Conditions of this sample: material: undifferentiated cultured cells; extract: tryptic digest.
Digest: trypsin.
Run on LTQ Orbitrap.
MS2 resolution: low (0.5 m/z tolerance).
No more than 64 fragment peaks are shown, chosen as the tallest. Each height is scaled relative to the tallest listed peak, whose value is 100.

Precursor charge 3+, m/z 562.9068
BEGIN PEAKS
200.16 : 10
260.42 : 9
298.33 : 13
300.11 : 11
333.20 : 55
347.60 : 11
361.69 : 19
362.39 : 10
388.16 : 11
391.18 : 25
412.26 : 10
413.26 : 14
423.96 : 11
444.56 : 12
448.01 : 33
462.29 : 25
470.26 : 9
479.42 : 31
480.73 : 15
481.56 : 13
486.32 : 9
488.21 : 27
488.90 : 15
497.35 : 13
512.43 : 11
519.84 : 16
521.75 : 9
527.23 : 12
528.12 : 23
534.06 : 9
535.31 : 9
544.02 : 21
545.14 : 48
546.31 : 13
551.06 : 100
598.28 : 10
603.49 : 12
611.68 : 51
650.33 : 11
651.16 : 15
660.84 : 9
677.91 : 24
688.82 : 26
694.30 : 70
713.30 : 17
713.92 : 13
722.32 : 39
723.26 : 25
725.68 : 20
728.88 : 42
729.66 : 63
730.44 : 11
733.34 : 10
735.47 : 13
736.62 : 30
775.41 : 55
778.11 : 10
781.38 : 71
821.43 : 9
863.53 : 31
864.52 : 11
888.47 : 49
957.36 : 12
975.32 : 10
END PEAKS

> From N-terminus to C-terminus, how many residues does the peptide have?
Its length is 13 residues.

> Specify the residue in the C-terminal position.
Lysine (K)

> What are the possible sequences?
ENYRDDLSMDDWK
Reliability: 99%
Other candidates: none found

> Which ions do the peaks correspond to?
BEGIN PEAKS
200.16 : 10 [unknown]
260.42 : 9 [unknown]
298.33 : 13 [unknown]
300.11 : 11 [unknown]
333.20 : 55 [y2]
347.60 : 11 [unknown]
361.69 : 19 [unknown]
362.39 : 10 [unknown]
388.16 : 11 [unknown]
391.18 : 25 [y6^2]
412.26 : 10 [unknown]
413.26 : 14 [unknown]
423.96 : 11 [unknown]
444.56 : 12 [unknown]
448.01 : 33 [y7^2 or y3]
462.29 : 25 [unknown]
470.26 : 9 [unknown]
479.42 : 31 [unknown]
480.73 : 15 [unknown]
481.56 : 13 [unknown]
486.32 : 9 [unknown]
488.21 : 27 [unknown]
488.90 : 15 [unknown]
497.35 : 13 [b8^2]
512.43 : 11 [unknown]
519.84 : 16 [unknown]
521.75 : 9 [unknown]
527.23 : 12 [unknown]
528.12 : 23 [unknown]
534.06 : 9 [unknown]
535.31 : 9 [unknown]
544.02 : 21 [unknown]
545.14 : 48 [unknown]
546.31 : 13 [unknown]
551.06 : 100 [unknown]
598.28 : 10 [unknown]
603.49 : 12 [unknown]
611.68 : 51 [unknown]
650.33 : 11 [unknown]
651.16 : 15 [unknown]
660.84 : 9 [unknown]
677.91 : 24 [b11^2]
688.82 : 26 [unknown]
694.30 : 70 [y5]
713.30 : 17 [unknown]
713.92 : 13 [unknown]
722.32 : 39 [y11^2]
723.26 : 25 [unknown]
725.68 : 20 [unknown]
728.88 : 42 [unknown]
729.66 : 63 [unknown]
730.44 : 11 [unknown]
733.34 : 10 [unknown]
735.47 : 13 [unknown]
736.62 : 30 [unknown]
775.41 : 55 [unknown]
778.11 : 10 [unknown]
781.38 : 71 [y6]
821.43 : 9 [unknown]
863.53 : 31 [unknown]
864.52 : 11 [unknown]
888.47 : 49 [unknown]
957.36 : 12 [unknown]
975.32 : 10 [unknown]
END PEAKS

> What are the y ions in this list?
y2, y5, y6 and y11.